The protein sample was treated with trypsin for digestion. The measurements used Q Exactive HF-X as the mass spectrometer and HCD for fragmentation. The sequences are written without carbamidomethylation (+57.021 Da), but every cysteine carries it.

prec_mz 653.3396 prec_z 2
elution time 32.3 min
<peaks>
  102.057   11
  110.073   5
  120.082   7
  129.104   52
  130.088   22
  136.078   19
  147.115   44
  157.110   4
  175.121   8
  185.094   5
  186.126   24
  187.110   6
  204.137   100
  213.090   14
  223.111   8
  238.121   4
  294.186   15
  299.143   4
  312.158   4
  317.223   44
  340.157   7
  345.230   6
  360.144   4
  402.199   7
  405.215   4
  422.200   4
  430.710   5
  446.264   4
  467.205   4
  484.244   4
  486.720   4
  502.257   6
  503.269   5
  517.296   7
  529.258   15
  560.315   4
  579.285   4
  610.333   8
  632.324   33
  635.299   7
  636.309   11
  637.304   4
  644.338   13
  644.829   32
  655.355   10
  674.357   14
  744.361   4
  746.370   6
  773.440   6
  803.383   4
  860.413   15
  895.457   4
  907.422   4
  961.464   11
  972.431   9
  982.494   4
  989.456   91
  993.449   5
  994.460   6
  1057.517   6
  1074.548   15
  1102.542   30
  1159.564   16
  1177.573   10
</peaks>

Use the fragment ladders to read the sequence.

Precursor: m/z 653.3396; charge: 2+; neutral mass: 1304.665 Da.

y series read C-terminus first; origin at water plus a proton (19.018):
y1 147.115: +128.097 = K
y2 204.137: +57.022 = G
y3 317.223: +113.086 = L/I
y4 446.264: +129.041 = E
y ion 560.315: +114.051 = a gap consistent with N, or G + G
y ion 674.357: +114.042 = N
End of the y ladder to MH+: 631.31 = an open gap

Start at 1.007 (a proton) and follow the b series from the N-terminus:
b ion 517.296: +516.289 = an open gap
b ion 632.324: +115.028 = D
b ion 746.370: +114.046 = N
b ion 803.383: +57.013 = G
b ion 860.413: +57.030 = G
b ion 989.456: +129.043 = E
b ion 1102.542: +113.086 = L/I
b ion 1159.564: +57.022 = G
Step from the final b ion to the whole peptide (MH+ - H2O): 128.10 = K

Result: {516.289}DNGGELGK, incomplete where a mass is shown. Leu and Ile weigh the same, so both are written L.

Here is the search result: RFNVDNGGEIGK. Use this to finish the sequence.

RFNV weighs 516.281, for the gap of 516.289.
Its calculated mass is 1304.647 Da, and the precursor gives 1304.665.

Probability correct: 0.99
Explained peaks:
- y1, 147.115
- y2, 204.137
- y3, 317.223
- y4, 446.264
- y6, 560.315
- y7, 674.357
- b4, 517.296
- b5, 632.324
- b6, 746.370
- b7, 803.383
- b7(2+), 402.199
- b8, 860.413
- b8(2+), 430.710
- b9, 989.456
- b10, 1102.542
- b11, 1159.564
- y1-18, 129.104
- y1-17, 130.088
- y2-18, 186.126
- y2-17, 187.110
- b8-17(2+), 422.200
- b9-17, 972.431
- b9-17(2+), 486.720
- a9, 961.464
- a10, 1074.548
- prec-18(2+), 644.338
- prec-17(2+), 644.829
- imm. E, 102.057
- imm. F, 120.082